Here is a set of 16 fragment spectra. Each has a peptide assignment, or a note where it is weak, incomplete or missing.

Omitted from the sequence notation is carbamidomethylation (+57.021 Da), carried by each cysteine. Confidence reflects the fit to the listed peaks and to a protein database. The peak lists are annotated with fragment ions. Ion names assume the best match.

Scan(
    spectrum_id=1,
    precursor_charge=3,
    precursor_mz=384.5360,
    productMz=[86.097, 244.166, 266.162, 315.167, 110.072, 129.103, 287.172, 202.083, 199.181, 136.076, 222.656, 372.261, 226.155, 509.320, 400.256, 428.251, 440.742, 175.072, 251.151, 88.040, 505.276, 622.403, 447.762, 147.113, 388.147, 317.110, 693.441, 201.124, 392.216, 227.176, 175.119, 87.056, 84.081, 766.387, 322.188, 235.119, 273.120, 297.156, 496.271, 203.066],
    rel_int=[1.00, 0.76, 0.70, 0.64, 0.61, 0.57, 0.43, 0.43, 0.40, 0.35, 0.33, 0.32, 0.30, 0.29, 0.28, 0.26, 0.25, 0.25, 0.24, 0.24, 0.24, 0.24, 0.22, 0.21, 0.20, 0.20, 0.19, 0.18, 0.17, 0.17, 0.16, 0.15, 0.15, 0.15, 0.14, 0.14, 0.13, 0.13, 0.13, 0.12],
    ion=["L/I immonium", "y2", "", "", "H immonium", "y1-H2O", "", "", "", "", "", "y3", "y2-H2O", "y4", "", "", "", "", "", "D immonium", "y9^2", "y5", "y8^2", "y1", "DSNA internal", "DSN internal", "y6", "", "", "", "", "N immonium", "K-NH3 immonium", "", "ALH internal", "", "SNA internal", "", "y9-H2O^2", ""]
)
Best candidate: (ac)-VDSNALHKPK picked at isotope +1, leaning, 70%; (ac)-VDSN(deam)ALHKPK, doubtful, 20%
The extra dalton could be deamidation or an isotope peak.

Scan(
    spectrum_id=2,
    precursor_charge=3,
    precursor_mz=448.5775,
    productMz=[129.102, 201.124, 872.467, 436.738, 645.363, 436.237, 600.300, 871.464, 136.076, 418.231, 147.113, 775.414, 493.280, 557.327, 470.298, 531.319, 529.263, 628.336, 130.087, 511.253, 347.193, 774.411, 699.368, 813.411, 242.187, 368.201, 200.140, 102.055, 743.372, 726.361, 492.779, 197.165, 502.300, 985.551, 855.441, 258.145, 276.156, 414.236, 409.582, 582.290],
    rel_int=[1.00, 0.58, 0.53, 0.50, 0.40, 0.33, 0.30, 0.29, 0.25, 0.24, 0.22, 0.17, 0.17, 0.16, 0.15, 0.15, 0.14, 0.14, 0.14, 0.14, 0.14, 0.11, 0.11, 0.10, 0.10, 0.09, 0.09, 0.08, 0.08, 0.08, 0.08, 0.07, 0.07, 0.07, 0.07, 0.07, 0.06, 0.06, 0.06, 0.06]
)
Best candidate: no reliable match

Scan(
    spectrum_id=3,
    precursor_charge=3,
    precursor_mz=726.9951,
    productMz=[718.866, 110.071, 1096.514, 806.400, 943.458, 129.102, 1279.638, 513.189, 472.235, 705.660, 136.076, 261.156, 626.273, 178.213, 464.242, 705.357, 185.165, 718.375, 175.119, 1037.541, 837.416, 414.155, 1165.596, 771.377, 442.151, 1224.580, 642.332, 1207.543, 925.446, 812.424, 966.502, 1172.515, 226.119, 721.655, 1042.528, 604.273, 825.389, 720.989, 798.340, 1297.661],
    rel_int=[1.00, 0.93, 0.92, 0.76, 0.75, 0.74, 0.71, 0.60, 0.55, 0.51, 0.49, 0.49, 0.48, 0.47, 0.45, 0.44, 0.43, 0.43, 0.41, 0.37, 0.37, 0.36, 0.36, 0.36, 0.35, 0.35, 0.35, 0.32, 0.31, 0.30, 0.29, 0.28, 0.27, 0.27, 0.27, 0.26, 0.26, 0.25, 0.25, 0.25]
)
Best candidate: unknown

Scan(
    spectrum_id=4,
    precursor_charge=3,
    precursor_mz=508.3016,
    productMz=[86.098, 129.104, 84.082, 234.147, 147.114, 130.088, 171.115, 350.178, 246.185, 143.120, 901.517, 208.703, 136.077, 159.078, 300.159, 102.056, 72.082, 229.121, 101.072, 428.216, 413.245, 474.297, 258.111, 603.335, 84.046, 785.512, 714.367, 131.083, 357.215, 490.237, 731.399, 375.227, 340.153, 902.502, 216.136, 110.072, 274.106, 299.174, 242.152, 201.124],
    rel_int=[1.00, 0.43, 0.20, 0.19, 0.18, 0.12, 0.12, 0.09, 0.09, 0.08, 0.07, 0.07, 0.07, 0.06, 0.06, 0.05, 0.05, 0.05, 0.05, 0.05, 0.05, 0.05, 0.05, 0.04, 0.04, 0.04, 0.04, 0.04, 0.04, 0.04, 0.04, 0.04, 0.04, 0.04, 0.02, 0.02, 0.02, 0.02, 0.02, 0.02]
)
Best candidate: unidentified

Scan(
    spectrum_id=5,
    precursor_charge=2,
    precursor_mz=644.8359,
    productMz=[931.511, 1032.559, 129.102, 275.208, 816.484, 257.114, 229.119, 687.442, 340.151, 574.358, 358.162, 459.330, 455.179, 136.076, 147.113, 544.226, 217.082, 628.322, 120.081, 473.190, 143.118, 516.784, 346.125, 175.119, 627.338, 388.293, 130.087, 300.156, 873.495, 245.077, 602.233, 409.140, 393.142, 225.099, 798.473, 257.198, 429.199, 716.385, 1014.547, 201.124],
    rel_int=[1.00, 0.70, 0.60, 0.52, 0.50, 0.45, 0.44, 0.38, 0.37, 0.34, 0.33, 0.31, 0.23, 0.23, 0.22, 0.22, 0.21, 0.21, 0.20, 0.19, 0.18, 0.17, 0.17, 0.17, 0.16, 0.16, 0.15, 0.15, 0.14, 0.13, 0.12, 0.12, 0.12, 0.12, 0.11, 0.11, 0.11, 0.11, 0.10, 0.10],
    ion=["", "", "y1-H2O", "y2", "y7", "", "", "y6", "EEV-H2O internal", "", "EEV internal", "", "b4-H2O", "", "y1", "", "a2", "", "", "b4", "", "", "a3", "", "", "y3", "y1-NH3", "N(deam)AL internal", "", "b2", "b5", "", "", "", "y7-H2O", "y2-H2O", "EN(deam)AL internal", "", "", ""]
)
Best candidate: N(deam)EEVEN(deam)ALIKK, confident, 99%
Share of listed intensity explained: 46%

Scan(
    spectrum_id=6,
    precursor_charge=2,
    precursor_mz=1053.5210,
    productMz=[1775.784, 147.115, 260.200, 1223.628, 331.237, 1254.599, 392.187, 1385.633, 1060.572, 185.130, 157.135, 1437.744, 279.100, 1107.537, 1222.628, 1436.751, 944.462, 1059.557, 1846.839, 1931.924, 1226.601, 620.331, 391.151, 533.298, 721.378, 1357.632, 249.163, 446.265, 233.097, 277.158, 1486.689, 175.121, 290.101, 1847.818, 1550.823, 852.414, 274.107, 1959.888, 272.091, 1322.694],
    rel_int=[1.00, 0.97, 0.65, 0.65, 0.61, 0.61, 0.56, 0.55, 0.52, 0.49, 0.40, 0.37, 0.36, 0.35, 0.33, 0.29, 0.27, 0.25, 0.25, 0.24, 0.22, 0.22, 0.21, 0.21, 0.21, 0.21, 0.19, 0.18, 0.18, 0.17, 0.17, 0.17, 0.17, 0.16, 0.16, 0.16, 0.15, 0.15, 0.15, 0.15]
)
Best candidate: unknown

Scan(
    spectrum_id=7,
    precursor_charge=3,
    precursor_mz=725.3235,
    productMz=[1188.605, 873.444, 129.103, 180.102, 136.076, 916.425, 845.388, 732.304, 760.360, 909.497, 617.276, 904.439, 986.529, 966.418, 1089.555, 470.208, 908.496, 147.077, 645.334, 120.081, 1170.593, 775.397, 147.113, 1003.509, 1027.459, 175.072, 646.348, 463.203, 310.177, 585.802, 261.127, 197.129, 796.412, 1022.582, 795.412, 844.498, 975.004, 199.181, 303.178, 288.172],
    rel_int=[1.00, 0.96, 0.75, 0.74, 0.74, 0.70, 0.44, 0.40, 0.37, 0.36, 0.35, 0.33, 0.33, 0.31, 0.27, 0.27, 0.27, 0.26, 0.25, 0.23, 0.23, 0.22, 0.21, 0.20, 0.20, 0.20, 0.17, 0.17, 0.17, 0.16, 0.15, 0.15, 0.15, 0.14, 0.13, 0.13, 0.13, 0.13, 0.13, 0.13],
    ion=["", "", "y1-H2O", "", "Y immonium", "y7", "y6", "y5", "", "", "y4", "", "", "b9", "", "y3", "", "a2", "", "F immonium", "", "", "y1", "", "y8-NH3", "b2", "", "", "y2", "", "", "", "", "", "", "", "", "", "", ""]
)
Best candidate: SSSADKFENYQALDFCYK picked at isotope +1, confident, 99%
Share of listed intensity explained: 41%

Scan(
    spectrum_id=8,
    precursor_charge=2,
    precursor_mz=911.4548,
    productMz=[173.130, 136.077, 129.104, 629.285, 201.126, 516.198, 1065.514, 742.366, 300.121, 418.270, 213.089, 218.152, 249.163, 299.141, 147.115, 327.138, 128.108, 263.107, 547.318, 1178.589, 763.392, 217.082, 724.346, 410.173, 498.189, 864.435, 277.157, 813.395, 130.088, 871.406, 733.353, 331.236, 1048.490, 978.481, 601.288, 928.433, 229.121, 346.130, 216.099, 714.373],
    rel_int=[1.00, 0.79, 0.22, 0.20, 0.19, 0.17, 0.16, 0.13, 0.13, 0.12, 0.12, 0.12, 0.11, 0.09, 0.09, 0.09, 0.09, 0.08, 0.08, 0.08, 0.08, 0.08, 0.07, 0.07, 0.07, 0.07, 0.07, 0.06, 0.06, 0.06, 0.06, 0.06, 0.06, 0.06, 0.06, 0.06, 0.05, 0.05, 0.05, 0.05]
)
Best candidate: no reliable match

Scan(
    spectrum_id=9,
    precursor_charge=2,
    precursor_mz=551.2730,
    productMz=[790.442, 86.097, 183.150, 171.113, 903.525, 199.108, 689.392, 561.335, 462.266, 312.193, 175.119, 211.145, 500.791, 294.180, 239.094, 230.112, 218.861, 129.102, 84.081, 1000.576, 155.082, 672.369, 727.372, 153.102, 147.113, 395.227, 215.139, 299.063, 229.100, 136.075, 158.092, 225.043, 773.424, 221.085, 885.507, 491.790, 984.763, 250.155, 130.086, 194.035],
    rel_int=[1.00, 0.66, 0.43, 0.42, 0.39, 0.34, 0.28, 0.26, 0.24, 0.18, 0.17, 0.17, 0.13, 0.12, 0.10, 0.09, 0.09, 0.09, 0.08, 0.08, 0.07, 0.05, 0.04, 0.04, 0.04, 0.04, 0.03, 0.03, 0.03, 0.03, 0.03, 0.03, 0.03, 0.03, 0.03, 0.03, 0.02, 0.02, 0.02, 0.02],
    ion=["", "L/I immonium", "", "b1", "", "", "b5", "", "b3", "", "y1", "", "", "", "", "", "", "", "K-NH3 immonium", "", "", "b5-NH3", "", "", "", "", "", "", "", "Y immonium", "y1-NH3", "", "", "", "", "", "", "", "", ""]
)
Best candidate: (ac)-KYKINGT(ph)R, tentative, 55%; (ac)-KY(ph)KINGTR, tentative, 45%
The doubt is over which residue is modified.

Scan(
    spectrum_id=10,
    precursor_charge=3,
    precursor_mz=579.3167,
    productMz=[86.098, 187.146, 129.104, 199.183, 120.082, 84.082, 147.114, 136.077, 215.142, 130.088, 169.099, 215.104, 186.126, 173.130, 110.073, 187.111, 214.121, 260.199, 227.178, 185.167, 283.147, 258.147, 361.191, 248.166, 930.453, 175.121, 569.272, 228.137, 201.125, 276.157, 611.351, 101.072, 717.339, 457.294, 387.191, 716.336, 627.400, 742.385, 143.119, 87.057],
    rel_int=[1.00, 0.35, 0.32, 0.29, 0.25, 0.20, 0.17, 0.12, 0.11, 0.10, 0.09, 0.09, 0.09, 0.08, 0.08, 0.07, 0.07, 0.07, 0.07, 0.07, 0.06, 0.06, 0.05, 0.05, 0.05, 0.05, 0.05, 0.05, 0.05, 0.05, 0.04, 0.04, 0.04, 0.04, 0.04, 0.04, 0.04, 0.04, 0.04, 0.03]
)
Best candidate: unassigned

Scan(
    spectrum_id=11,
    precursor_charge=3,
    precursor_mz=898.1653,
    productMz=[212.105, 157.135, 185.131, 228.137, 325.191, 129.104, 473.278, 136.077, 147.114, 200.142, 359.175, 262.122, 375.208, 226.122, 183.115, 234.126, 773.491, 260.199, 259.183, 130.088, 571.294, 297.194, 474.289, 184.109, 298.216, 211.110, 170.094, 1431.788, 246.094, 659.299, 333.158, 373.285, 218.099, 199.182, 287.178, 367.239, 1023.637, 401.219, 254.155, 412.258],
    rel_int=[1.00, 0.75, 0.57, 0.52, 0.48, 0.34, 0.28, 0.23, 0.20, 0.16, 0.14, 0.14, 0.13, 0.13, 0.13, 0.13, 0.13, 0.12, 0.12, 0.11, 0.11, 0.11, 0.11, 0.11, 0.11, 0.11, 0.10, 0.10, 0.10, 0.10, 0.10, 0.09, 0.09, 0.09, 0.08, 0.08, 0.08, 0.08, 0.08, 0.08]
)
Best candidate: none found

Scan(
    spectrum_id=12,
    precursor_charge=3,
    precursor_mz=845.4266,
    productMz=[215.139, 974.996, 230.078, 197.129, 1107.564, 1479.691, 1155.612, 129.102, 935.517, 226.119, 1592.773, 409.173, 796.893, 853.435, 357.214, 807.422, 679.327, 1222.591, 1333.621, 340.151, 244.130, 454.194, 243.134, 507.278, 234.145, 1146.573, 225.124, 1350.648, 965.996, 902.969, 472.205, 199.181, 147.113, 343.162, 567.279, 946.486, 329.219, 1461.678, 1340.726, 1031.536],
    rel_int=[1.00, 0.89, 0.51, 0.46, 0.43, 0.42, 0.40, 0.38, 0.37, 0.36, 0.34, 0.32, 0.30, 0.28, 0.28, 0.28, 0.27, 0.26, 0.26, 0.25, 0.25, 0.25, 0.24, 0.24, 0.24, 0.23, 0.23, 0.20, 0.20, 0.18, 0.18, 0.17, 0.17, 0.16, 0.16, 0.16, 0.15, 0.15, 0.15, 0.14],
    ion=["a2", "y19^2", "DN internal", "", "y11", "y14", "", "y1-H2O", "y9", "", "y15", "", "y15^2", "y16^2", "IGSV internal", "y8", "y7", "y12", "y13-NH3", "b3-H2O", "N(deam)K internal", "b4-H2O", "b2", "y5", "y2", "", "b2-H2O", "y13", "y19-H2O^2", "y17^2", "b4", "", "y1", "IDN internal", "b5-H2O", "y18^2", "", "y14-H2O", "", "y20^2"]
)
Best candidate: EIDNIGSVILEQDGN(deam)KKGDTTASK picked at isotope +1, confident, 99%
Share of listed intensity explained: 81%

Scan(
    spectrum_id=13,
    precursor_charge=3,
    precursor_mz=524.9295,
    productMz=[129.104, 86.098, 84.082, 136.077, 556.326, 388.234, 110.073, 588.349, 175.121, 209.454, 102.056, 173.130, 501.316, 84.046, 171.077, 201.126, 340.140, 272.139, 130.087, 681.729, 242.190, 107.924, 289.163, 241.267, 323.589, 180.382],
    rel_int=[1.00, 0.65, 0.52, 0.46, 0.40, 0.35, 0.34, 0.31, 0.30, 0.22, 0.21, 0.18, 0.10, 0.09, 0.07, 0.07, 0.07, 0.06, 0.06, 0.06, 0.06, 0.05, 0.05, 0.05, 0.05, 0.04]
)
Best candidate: unidentified

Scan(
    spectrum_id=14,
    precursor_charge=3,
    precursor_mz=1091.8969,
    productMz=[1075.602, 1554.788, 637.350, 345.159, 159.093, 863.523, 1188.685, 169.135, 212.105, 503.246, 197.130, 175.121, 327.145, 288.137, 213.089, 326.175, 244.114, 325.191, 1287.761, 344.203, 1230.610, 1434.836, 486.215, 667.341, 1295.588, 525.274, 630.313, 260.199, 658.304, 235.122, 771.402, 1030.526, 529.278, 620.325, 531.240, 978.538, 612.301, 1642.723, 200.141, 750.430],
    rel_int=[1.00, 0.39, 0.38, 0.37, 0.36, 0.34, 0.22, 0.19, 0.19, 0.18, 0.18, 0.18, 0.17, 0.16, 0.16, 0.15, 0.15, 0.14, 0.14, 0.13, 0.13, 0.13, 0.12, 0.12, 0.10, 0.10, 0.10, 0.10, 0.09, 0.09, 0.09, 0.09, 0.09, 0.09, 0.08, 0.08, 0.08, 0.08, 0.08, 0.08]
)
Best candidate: none found

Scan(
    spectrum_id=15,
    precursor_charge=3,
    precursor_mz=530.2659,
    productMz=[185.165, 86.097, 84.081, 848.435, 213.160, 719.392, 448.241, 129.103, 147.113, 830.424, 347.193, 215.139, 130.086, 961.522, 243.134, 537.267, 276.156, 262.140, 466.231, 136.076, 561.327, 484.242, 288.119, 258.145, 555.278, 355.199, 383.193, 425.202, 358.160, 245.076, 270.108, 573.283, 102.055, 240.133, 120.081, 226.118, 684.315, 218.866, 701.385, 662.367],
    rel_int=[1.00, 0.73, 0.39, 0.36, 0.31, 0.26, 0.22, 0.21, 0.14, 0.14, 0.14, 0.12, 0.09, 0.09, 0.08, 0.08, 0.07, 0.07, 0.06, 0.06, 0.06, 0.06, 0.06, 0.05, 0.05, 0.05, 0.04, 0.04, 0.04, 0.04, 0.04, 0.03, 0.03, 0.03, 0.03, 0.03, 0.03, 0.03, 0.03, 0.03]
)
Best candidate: no reliable match

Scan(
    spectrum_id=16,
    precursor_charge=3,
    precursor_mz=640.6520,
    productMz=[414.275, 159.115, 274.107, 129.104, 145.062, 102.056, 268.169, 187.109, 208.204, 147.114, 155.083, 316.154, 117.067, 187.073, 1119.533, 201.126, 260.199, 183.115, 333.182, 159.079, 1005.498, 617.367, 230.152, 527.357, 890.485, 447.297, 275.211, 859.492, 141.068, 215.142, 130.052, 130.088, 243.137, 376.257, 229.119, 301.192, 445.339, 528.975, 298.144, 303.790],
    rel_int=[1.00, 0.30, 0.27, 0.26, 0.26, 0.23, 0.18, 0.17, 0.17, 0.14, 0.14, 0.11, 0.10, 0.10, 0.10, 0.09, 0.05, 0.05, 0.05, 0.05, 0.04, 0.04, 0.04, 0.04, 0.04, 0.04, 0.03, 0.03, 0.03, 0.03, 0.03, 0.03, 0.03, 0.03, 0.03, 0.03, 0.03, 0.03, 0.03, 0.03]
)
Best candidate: none found

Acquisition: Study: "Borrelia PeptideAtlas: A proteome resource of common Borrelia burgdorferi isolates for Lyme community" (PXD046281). Sample organism: Borreliella burgdorferi. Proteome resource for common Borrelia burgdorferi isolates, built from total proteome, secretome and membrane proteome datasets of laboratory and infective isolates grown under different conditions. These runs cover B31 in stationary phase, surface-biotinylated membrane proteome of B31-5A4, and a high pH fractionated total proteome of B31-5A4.